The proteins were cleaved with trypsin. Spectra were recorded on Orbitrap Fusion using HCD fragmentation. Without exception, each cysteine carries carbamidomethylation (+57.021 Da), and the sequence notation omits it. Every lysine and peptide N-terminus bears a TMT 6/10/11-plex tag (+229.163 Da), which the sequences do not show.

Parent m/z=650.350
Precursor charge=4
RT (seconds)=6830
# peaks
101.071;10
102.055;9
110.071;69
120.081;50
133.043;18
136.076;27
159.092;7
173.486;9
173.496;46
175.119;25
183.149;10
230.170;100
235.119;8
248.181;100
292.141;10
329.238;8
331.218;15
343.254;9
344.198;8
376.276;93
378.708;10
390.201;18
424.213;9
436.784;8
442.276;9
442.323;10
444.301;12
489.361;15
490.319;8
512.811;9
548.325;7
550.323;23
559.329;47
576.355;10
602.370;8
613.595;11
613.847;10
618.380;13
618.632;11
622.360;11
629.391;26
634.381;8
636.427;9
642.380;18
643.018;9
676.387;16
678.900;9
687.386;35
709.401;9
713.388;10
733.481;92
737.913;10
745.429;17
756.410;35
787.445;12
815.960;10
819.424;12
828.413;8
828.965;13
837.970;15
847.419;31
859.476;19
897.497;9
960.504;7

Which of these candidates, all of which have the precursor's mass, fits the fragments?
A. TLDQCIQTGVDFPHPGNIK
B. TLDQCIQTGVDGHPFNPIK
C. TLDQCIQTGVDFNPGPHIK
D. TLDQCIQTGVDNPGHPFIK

The answer is TLDQCIQTGVDNPGHPFIK, option D.

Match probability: 99%
What each peak is:
101.071: immonium Q
110.071: immonium H
120.081: immonium F
133.043: immonium C(cam)
230.170: tag ion
292.141: internal PGH
331.218: b1
376.276: y1
444.301: b2
489.361: y2
512.811: y7++
559.329: b3
636.427: y3
687.386: b4
733.481: y4
819.424: a5
847.419: b5
960.504: b6